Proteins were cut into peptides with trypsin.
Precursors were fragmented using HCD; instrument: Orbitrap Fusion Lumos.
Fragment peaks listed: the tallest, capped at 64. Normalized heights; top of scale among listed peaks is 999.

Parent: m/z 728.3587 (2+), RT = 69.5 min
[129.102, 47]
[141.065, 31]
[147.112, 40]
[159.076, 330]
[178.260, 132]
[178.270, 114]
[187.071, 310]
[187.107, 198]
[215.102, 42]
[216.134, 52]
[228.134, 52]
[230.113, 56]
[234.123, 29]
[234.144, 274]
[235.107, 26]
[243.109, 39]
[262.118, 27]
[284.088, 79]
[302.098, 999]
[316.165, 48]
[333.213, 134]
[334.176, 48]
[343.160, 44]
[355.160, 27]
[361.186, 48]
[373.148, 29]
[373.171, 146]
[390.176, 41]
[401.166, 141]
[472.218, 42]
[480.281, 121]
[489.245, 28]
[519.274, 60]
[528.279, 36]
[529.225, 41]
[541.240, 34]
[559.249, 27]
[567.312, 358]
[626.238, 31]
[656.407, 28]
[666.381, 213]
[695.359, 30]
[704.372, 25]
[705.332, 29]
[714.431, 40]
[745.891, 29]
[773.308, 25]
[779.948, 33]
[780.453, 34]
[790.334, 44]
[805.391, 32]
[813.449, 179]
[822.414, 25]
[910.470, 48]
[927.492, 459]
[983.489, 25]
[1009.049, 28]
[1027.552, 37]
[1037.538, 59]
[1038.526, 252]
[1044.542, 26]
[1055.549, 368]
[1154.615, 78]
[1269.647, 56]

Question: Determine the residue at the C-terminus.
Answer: Lysine, K.

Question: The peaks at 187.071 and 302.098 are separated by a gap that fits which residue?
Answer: Spacing 115.027 -> aspartate (D), residue mass 115.027.

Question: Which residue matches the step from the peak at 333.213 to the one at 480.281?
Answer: Measured gap 147.068 versus residue mass 147.068: a match to phenylalanine (F).

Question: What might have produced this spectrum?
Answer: {"DADVQNFVSFVSK": "99%"}

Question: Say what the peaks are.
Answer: 147.112 -> y1, 234.144 -> y2, 333.213 -> y3, 480.281 -> y4, 567.312 -> y5, 666.381 -> y6, 813.449 -> y7, 927.492 -> y8, 1055.549 -> y9, 528.279 -> y9^2+, 1154.615 -> y10, 1269.647 -> y11, 187.071 -> b2, 302.098 -> b3, 401.166 -> b4, 529.225 -> b5, 790.334 -> b7, 129.102 -> y1-H2O, 216.134 -> y2-H2O, 910.470 -> y8-NH3, 1037.538 -> y9-H2O, 1038.526 -> y9-NH3, 519.274 -> y9-H2O^2+, 284.088 -> b3-H2O, 626.238 -> b6-NH3, 773.308 -> b7-NH3, 159.076 -> a2, 373.171 -> a4, 187.107 -> int VS, 215.102 -> int DV, 228.134 -> int VQ, 234.123 -> int NF-CO, 235.107 -> int SF, 243.109 -> int QN, 262.118 -> int NF, 316.165 -> int FVS-H2O, 334.176 -> int FVS, 343.160 -> int DVQ, 361.186 -> int NFV, 390.176 -> int QNF, 489.245 -> int VQNF